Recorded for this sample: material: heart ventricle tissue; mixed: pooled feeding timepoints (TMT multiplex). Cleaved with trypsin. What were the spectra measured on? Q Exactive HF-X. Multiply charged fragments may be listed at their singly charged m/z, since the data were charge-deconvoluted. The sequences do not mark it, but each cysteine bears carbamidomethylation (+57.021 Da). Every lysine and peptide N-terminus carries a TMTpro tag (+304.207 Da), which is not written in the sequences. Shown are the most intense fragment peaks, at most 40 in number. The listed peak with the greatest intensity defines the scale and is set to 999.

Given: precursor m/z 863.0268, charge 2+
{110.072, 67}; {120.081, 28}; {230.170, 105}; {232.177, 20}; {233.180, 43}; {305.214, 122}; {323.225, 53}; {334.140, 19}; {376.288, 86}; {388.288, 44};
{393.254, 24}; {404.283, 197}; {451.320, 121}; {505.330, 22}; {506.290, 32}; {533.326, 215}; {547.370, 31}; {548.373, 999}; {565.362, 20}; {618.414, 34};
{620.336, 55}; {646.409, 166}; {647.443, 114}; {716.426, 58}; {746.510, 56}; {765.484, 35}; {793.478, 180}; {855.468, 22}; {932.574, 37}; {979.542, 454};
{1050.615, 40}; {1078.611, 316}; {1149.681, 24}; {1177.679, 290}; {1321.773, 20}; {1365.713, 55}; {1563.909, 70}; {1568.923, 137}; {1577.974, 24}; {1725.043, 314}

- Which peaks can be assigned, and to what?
  - y1, 451.32
- y2, 548.37
- y3, 647.44
- y4, 746.51
- y6, 932.57
- y9, 1321.77
- b1, 404.28
- b2, 533.33
- b3, 646.41
- b4, 793.48
- b6, 979.54
- b7, 1078.61
- b8, 1177.68
- a1, 376.29
- a2, 505.33
- a3, 618.41
- a4, 765.48
- a7, 1050.62
- a8, 1149.68
- precursor, 1725.04
- internal FAD, 334.14
- imm. F, 120.08
- cleaved tag, 305.21

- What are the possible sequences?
  VELFADVVPK
Reliability: 99%
Alternatives: none in contention